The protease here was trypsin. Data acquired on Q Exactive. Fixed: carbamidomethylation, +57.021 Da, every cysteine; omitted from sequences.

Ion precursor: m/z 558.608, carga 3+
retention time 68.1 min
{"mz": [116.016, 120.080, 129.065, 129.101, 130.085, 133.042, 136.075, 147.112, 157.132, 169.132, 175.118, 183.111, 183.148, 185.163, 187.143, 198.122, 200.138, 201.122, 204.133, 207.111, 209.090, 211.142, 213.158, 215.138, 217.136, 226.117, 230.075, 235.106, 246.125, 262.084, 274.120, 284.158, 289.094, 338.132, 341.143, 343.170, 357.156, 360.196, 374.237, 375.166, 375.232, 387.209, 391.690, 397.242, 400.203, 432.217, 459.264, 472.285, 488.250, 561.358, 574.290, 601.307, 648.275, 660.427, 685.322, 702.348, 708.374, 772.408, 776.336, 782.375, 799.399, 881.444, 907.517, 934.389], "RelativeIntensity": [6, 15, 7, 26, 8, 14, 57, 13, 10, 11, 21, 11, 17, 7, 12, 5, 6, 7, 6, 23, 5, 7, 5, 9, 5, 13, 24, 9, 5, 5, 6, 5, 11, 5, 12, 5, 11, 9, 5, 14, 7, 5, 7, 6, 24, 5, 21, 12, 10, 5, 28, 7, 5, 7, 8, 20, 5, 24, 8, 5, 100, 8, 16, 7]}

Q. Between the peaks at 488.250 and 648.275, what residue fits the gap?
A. They sit 160.025 apart, and that matches cysteine (C) with carbamidomethylation (residue mass 160.031).

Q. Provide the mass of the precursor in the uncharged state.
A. Subtract 1.00728 from the m/z and multiply the result by 3: 1672.802 Da.

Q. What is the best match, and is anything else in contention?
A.
  ITCLCQVPQDVANR, firm

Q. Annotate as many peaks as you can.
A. 133.042 is imm C(cam) | 175.118 is y(1)+ | 187.143 is a(2)+ | 198.122 is int(PQ-CO) | 215.138 is b(2)+ | 226.117 is int(PQ) | 246.125 is int(CL-CO) | 262.084 is int(TC) | 274.120 is int(CL) | 289.094 is int(CQ) | 341.143 is int(PQD) | 343.170 is y(3)-NH3+ | 357.156 is b(3)-H2O+ | 360.196 is y(3)+ | 375.166 is b(3)+ | 391.690 is y(7)-NH3++ | 400.203 is y(7)++ | 459.264 is y(4)+ | 488.250 is b(4)+ | 574.290 is y(5)+ | 648.275 is b(5)+ | 685.322 is y(6)-NH3+ | 702.348 is y(6)+ | 776.336 is b(6)+ | 782.375 is y(7)-NH3+ | 799.399 is y(7)+ | 881.444 is y(8)-NH3+